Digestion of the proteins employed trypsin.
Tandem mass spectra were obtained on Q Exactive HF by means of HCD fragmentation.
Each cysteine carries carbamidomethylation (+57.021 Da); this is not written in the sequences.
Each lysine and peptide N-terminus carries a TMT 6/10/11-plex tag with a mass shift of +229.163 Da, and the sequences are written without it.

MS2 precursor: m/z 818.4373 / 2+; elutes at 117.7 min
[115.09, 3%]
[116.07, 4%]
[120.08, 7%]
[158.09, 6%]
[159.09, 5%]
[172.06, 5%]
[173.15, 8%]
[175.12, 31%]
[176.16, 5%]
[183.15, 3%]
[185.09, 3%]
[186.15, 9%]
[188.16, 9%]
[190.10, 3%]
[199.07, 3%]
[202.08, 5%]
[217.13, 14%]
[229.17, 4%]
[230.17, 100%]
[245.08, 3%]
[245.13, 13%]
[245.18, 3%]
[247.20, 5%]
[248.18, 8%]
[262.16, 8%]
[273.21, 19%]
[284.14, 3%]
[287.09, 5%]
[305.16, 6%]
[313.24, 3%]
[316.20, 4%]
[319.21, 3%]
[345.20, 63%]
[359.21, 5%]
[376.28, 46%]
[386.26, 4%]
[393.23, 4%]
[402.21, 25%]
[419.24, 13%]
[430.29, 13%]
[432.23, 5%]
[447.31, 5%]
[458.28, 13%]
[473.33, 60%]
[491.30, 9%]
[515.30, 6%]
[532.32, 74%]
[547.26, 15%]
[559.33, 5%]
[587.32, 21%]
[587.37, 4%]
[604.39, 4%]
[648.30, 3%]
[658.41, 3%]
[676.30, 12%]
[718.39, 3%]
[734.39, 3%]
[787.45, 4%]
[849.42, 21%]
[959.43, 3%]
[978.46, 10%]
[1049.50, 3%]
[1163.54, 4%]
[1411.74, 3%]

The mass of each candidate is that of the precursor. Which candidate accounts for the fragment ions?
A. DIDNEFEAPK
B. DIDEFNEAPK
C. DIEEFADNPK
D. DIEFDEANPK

D
In terms of matched b and y ions, the counts are 5 for A, 7 for B, 8 for C and 13 for D.

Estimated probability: 99%
Assignments: 120.08: imm(F) | 230.17: cleaved tag | 345.20: b1 | 376.28: y1 | 430.29: a2 | 458.28: b2 | 473.33: y2 | 559.33: a3 | 587.32: b3 | 587.37: y3 | 658.41: y4 | 734.39: b4 | 787.45: y5 | 849.42: b5 | 978.46: b6 | 1049.50: b7 | 1163.54: b8